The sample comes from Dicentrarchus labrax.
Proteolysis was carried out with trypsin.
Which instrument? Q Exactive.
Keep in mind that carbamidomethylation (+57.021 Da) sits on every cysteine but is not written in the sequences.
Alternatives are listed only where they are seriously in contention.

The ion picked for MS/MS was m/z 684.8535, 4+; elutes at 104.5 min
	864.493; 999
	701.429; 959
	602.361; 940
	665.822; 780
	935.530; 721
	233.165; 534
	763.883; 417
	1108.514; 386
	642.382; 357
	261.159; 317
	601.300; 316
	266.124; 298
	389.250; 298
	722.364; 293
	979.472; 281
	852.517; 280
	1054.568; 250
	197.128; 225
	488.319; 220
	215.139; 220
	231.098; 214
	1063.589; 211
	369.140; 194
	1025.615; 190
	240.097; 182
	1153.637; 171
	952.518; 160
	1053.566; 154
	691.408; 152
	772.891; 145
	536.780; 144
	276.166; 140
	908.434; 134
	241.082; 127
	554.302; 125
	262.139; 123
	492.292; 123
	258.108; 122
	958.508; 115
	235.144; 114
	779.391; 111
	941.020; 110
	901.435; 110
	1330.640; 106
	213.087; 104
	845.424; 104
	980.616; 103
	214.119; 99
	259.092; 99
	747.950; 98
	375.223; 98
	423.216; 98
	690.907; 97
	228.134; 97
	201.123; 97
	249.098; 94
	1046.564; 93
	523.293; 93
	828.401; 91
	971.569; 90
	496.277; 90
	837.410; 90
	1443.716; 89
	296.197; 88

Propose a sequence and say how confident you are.
- HQLITHDLNEELTEQAYVNVLTR - confident, 99%

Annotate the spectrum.
int IT-H2O = 197.13, int TE-H2O = 213.09, int VN = 214.12, int IT = 215.14, int LN = 228.13, int TE = 231.10, int EQ-H2O = 240.10, int EE-H2O = 241.08, b2-NH3 = 249.10, int EQ = 258.11, int EE = 259.09, b2 = 266.12, y2 = 276.17, y3 = 389.25, b7++ = 423.22, y4 = 488.32, b4 = 492.29, y9-H2O++ = 523.29, b9++ = 536.78, b10++ = 601.30, y5 = 602.36, b11++ = 665.82, y6 = 701.43, b12++ = 722.36, b13-H2O++ = 763.88, b13++ = 772.89, b7-NH3 = 828.40, b14++ = 837.41, b7 = 845.42, y7 = 864.49, b15++ = 901.44, y8 = 935.53, b8 = 958.51, y9-NH3 = 1046.56, y9 = 1063.59, b11 = 1330.64, b12 = 1443.72

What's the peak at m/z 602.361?
The signal at m/z 602.361 is annotated y5: the last 5 residues (NVLTR), charge 1+.

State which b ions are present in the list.
b2, b4, b7, b8, b9, b10, b11, b12, b13, b14 and b15.

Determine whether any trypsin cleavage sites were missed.
Count: 0.

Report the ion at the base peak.
At m/z 864.493 the ion is y7, which denotes the last 7 residues (YVNVLTR), charge 1+.